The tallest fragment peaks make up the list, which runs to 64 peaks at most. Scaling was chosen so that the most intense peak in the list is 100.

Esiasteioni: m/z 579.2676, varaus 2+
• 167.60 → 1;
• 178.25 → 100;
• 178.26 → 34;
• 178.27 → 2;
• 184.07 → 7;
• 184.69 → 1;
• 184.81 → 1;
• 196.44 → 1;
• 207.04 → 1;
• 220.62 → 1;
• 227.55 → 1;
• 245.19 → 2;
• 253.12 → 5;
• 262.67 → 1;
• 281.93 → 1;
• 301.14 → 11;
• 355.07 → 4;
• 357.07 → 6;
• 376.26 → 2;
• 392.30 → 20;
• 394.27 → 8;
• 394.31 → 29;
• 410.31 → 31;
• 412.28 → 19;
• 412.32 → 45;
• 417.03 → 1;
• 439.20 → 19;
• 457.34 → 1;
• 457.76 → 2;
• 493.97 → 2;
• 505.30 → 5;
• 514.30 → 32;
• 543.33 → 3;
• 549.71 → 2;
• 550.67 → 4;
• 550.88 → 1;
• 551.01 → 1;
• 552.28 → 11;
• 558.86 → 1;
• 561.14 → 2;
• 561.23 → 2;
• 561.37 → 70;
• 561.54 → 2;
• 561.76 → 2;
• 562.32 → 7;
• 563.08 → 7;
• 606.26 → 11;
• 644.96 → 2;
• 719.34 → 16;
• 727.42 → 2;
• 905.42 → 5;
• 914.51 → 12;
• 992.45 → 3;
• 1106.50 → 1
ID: TENNFIWSF
Probability: 90%
Modified residues: none
Formula: C55H72N12O16
Calculated mass: 1156.5189 Da
Share of listed intensity explained: 12%
Cleavages seen: 4 of 8
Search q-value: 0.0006
Protein match: Adhesion G protein-coupled receptor L4 (ADGRL4, Q9HBW9)
Residues: 566-574
Protein's organism: Homo sapiens
Neutral mass: 1156.521 Da
Annotation:
• 167.60 → 1 "?";
• 178.25 → 100 "?";
• 178.26 → 34 "?";
• 178.27 → 2 "?";
• 184.07 → 7 "?";
• 184.69 → 1 "?";
• 184.81 → 1 "?";
• 196.44 → 1 "?";
• 207.04 → 1 "?";
• 220.62 → 1 "?";
• 227.55 → 1 "?";
• 245.19 → 2 "?";
• 253.12 → 5 "y2";
• 262.67 → 1 "?";
• 281.93 → 1 "?";
• 301.14 → 11 "?";
• 355.07 → 4 "?";
• 357.07 → 6 "?";
• 376.26 → 2 "?";
• 392.30 → 20 "?";
• 394.27 → 8 "?";
• 394.31 → 29 "?";
• 410.31 → 31 "?";
• 412.28 → 19 "?";
• 412.32 → 45 "?";
• 417.03 → 1 "?";
• 439.20 → 19 "y3";
• 457.34 → 1 "?";
• 457.76 → 2 "?";
• 493.97 → 2 "?";
• 505.30 → 5 "?";
• 514.30 → 32 "?";
• 543.33 → 3 "?";
• 549.71 → 2 "?";
• 550.67 → 4 "?";
• 550.88 → 1 "?";
• 551.01 → 1 "?";
• 552.28 → 11 "y4";
• 558.86 → 1 "?";
• 561.14 → 2 "?";
• 561.23 → 2 "?";
• 561.37 → 70 "?";
• 561.54 → 2 "?";
• 561.76 → 2 "?";
• 562.32 → 7 "?";
• 563.08 → 7 "?";
• 606.26 → 11 "b5";
• 644.96 → 2 "?";
• 719.34 → 16 "b6";
• 727.42 → 2 "?";
• 905.42 → 5 "b7";
• 914.51 → 12 "?";
• 992.45 → 3 "b8";
• 1106.50 → 1 "?"

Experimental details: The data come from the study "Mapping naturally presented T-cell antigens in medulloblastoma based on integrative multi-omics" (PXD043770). Sample from Homo sapiens. The sample: material: brain tumor tissue; clinical group: medulloblastoma; extract: HLA class I immunoprecipitation (W6/32). No protease was added before measurement. Recorded with CID fragmentation (instrument: Orbitrap Fusion Lumos).